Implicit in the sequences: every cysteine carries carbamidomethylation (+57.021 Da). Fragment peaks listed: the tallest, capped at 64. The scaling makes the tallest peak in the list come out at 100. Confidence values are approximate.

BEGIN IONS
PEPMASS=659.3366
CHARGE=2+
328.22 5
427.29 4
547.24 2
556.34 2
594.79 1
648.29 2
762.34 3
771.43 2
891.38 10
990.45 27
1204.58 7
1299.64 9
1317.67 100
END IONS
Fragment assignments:
328.22 → b2
427.29 → b3
547.24 → y4
556.34 → b4
648.29 → y5
762.34 → y6
771.43 → b6
891.38 → y7
990.45 → y8
1204.58 → y9
1317.67 → p
Best match: IK[hydroxyisobutyryl]VENTEENR, probability 90%
Formula: C54H92N16O22
Intensity explained: 94%
Bond coverage: 6 of 9
Protein: Fructose-bisphosphate aldolase B (Aldob, Q91Y97)
Residues: 47-56
Taxon: Mus musculus
Measured neutral mass: 1316.659 Da
Order not shown by the fragments: E7-R10

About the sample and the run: Sampled organism(s): Mus musculus. Experimental condition: material: kidney. The digestion used trypsin. Acquisition was done on timsTOF Pro. These are deconvoluted peaks, so an ion of higher charge, the precursor included, can appear at its 1+ m/z.